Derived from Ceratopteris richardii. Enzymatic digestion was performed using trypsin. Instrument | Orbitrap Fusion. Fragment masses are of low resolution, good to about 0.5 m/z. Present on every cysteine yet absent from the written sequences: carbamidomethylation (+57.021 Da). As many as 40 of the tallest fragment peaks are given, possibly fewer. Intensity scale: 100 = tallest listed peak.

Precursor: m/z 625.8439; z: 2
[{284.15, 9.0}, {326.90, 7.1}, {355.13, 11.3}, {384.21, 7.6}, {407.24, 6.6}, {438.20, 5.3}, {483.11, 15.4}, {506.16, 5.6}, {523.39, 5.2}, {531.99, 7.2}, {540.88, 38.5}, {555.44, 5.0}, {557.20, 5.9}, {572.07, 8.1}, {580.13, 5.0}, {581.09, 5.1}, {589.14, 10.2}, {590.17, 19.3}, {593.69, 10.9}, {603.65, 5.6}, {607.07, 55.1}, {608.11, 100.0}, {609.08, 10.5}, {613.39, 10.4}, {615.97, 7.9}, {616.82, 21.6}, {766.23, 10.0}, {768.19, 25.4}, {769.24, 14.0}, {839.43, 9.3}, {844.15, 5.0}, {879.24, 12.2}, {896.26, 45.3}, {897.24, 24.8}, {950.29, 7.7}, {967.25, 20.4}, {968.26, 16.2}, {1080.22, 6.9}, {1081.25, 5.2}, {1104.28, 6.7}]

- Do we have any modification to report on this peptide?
  Yes, report oxidation on M11.

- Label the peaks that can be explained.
  407.24 [y3+] | 506.16 [y4+] | 768.19 [y6+] | 839.43 [y7+] | 896.26 [y8+] | 967.25 [y9+] | 1080.22 [y10+] | 540.88 [y10++] | 284.15 [b3+] | 355.13 [b4+] | 483.11 [b6+] | 844.15 [b9+] | 1104.28 [b11+] | 879.24 [y8-NH3+] | 950.29 [y9-NH3+] | 326.90 [a4+] | 384.21 [a5+] | 616.82 [precursor-H2O++] | 769.24 [y6+ isotope] | 897.24 [y8+ isotope] | 1081.25 [y10+ isotope]

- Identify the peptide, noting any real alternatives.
  VALAGAFDVLM[Oxidation]K
Match confidence: confident